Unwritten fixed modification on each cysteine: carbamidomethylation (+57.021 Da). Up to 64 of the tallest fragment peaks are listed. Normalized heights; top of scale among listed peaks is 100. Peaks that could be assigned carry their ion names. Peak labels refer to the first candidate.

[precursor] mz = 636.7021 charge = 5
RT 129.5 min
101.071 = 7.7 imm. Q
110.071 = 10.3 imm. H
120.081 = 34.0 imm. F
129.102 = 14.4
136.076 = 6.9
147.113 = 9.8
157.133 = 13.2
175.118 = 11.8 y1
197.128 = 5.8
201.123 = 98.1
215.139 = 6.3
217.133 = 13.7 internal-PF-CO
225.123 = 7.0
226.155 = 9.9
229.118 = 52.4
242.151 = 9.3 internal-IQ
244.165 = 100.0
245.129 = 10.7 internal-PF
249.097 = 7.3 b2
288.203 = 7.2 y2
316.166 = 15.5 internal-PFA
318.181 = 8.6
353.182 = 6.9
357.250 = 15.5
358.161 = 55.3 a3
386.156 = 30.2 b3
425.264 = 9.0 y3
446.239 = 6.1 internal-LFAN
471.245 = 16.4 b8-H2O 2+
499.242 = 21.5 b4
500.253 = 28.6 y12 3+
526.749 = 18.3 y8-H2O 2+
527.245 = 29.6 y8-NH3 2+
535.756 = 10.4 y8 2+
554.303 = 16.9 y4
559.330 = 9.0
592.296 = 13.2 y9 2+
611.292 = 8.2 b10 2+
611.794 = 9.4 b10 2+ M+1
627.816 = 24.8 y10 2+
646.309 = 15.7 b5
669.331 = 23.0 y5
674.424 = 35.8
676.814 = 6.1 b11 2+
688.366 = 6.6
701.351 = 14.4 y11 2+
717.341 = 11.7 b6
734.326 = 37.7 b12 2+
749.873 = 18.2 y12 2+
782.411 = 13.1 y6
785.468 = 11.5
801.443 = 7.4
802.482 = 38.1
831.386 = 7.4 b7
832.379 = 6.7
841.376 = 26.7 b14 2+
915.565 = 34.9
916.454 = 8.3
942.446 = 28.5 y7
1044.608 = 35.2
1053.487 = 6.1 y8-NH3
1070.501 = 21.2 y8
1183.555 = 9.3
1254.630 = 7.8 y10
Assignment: [-17.0265]-QHHLFANKFDMDVDPFAIQCLDEHLR
Confidence in the match: 99%
Next best: none found
Mods: cyclisation to pyroglutamate on the N-terminus
Formula: C142H207N39O41S2
Calculated mass: 3178.4753 Da
Precursor error: -0.4 ppm
Matched intensity: 54%
Cleavages seen: 21 of 25
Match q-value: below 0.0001
Protein: Beta-1,3-galactosyl-O-glycosyl-glycoprotein beta-1,6-N-acetylglucosaminyltransferase (Gcnt1, Q09324)
Protein's organism: Mus musculus
Precursor neutral mass: 3178.474 Da
Order not shown by the fragments: Q1-H2, K8-D10, V13-D14
Probably co-isolated: DIELQGFLIPK (2+, m/z 636.86): y1 147.11, b2 229.12, y2 244.17, y3 357.25, y6 674.42, y7 802.48, y8 915.57, y9 1044.61

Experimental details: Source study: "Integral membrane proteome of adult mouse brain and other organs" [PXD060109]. The sample was prepared from Mus musculus. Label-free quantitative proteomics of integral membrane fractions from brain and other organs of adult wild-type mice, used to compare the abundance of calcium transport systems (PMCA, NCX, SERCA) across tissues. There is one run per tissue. Sample conditions: genotype: wild type; material: kidney; extract: integral membrane fraction (carbonate-extracted); time: adult. Digestion protease: trypsin.